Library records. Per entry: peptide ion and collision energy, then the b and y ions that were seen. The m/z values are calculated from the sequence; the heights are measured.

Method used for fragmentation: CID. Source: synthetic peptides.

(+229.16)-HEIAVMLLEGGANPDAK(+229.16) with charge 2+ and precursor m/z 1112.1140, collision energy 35
1856.999|8 [y16] 1847.952|6 [b16] 1776.915|32 [b15]
1727.956|13 [y15] 1661.888|2 [b14] 1614.872|26 [y14]
1564.835|42 [b13] 1543.835|20 [y13] 1450.793|23 [b12]
1444.767|51 [y12] 1379.755|15 [b11] 1322.734|19 [b10]
1313.726|39 [y11] 1265.713|69 [b9] 1200.642|52 [y10]
1136.670|44 [b8] 1087.558|54 [y9] 1023.586|88 [b7]
958.516|100 [y8] 910.502|81 [b6] 901.494|28 [y7]
844.473|16 [y6] 779.461|82 [b5] 773.435|30 [y5]
772.421|2 [y13^2] 680.393|63 [b4] 661.871|1 [b10^2]
659.393|64 [y4] 609.356|42 [b3] 562.340|4 [y3]
544.283|2 [y9^2] 496.272|36 [b2] 447.313|82 [y2]
376.276|12 [y1] 367.229|14 [b1]

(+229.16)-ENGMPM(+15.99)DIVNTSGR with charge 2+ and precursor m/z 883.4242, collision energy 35
1591.729|3 [b13] 1407.635|10 [y13] 1346.628|2 [b10]
1293.593|7 [y12] 1236.571|5 [y11] 1232.585|11 [b9]
1133.517|8 [b8] 1105.531|29 [y10] 1020.433|52 [b7]
1008.478|3 [y9] 905.406|8 [b6] 861.442|26 [y8]
758.370|5 [b5] 746.416|100 [y7] 661.318|55 [b4]
647.300|2 [y12^2] 633.331|24 [y6] 553.269|5 [y10^2]
534.263|7 [y5] 530.277|18 [b3] 473.256|13 [b2]
420.220|5 [y4] 373.711|1 [y7^2] 359.213|8 [b1]
319.172|6 [y3]

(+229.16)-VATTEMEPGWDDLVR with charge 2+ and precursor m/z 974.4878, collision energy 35
1773.857|10 [b14] 1674.788|4 [b13] 1619.737|33 [y14]
1561.704|21 [b12] 1548.700|20 [y13] 1447.652|27 [y12]
1446.677|24 [b11] 1346.604|11 [y11] 1331.650|4 [b10]
1217.562|29 [y10] 1145.571|7 [b9] 1088.550|3 [b8]
1086.521|10 [y9] 991.497|87 [b7] 957.479|100 [y8]
862.454|33 [b6] 860.426|5 [y7] 803.405|5 [y6]
731.414|39 [b5] 617.325|5 [y5] 602.371|9 [b4]
502.298|31 [y4] 501.323|12 [b3] 400.276|13 [b2]
387.271|21 [y3] 329.239|14 [b1]

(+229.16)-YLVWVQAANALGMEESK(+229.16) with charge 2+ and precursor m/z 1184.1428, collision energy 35
1975.052|12 [y16] 1904.978|9 [b15] 1861.968|21 [y15]
1775.935|17 [b14] 1762.900|48 [y14] 1646.893|5 [b13]
1576.820|39 [y13] 1515.852|8 [b12] 1477.752|39 [y12]
1458.831|35 [b11] 1349.693|47 [y11] 1345.747|29 [b10]
1278.656|62 [y10] 1274.709|14 [b9] 1207.619|61 [y9]
1160.667|74 [b8] 1093.576|52 [y8] 1089.629|94 [b7]
1022.539|59 [y7] 1018.592|47 [b6] 988.030|6 [y16^2]
909.455|85 [y6] 890.534|67 [b5] 852.433|17 [y5]
791.465|100 [b4] 739.380|15 [y12^2] 721.393|11 [y4]
639.832|5 [y10^2] 605.386|86 [b3] 604.313|6 [y9^2]
592.350|27 [y3] 547.292|3 [y8^2] 506.318|73 [b2]
463.308|8 [y2] 393.234|17 [b1] 376.276|8 [y1]

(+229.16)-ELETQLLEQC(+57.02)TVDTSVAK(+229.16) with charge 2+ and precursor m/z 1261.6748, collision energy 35
1976.968|4 [b15] 1922.010|36 [y15] 1889.936|8 [b14]
1820.963|16 [y14] 1788.889|64 [b13] 1692.904|48 [y13]
1673.862|20 [b12] 1579.820|64 [y12] 1574.793|28 [b11]
1473.746|16 [b10] 1466.736|72 [y11] 1337.693|40 [y10]
1313.715|28 [b9] 1209.635|60 [y9] 1185.656|96 [b8]
1082.572|8 [y17^2] 1056.614|76 [b7] 1049.604|32 [y8]
961.509|12 [y15^2] 948.556|20 [y7] 943.530|100 [b6]
910.985|4 [y14^2] 849.488|60 [y6] 830.446|72 [b5]
734.461|100 [y5] 702.387|16 [b4] 669.350|4 [y10^2]
633.413|16 [y4] 601.339|44 [b3] 546.381|12 [y3]
472.297|16 [b2] 447.313|24 [y2] 376.276|32 [y1]
359.213|8 [b1]

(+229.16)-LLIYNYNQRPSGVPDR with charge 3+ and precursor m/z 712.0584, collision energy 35
1504.847|1 [b10] 1251.693|1 [b8] 1123.635|2 [b7]
1009.592|2 [b6] 980.528|100 [b15^2] 896.460|21 [y15^2]
874.488|11 [b13^2] 846.529|6 [b5] 839.918|12 [y14^2]
824.954|6 [b12^2] 796.443|2 [b11^2] 783.376|9 [y13^2]
732.486|4 [b4] 727.373|14 [y7] 704.401|6 [b9^2]
701.845|3 [y12^2] 644.823|2 [y11^2] 630.321|2 [y6]
569.422|10 [b3] 563.292|1 [y10^2] 543.289|1 [y5]
506.270|1 [y9^2] 456.338|8 [b2] 387.199|4 [y3]
343.254|7 [b1] 315.664|3 [y6^2]

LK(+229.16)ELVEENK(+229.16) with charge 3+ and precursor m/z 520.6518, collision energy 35
941.587|6 [b6] 847.472|15 [y5] 812.544|47 [b5]
748.404|75 [y4] 723.932|1 [y8^2] 713.476|36 [b4]
619.361|71 [y3] 600.392|39 [b3] 592.840|39 [b8^2]
545.303|4 [y7^2] 535.818|60 [b7^2] 490.319|100 [y2]
480.782|11 [y6^2] 471.349|85 [b2] 424.240|15 [y5^2]
406.776|67 [b5^2] 376.276|56 [y1] 374.706|22 [y4^2]
357.242|38 [b4^2] 310.184|5 [y3^2] 300.700|4 [b3^2]
245.663|6 [y2^2] 236.178|1 [b2^2]

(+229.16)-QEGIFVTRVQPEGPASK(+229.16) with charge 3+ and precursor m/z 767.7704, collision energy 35
1613.885|5 [b12] 1387.790|12 [b10] 1259.731|5 [b9]
1160.662|2 [b8] 1141.641|10 [y9] 1042.573|7 [y8]
1004.561|7 [b7] 972.541|100 [y16^2] 963.518|26 [b16^2]
920.002|7 [b15^2] 914.514|81 [y7] 908.020|64 [y15^2]
903.514|26 [b6] 884.483|5 [b14^2] 879.509|14 [y14^2]
835.957|10 [b13^2] 822.967|24 [y13^2] 817.462|10 [y6]
807.446|52 [b12^2] 804.445|29 [b5] 749.433|17 [y12^2]
742.925|5 [b11^2] 699.899|10 [y11^2] 694.398|52 [b10^2]
688.419|90 [y5] 657.377|33 [b4] 649.375|5 [y10^2]
631.398|29 [y4] 630.369|14 [b9^2] 580.835|19 [b8^2]
544.293|17 [b3] 534.345|12 [y3] 487.271|33 [b2]
463.308|19 [y2] 457.761|12 [y7^2] 376.276|17 [y1]
358.229|21 [b1]

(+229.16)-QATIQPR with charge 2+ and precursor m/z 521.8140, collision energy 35
868.509|23 [b6] 771.456|100 [b5] 685.399|59 [y6]
643.398|42 [b4] 614.362|23 [y5] 530.314|21 [b3]
429.266|26 [b2] 400.230|8 [y3] 358.229|35 [b1]
343.203|4 [y6^2] 307.685|2 [y5^2] 272.172|19 [y2]
257.161|4 [y4^2] 175.119|37 [y1]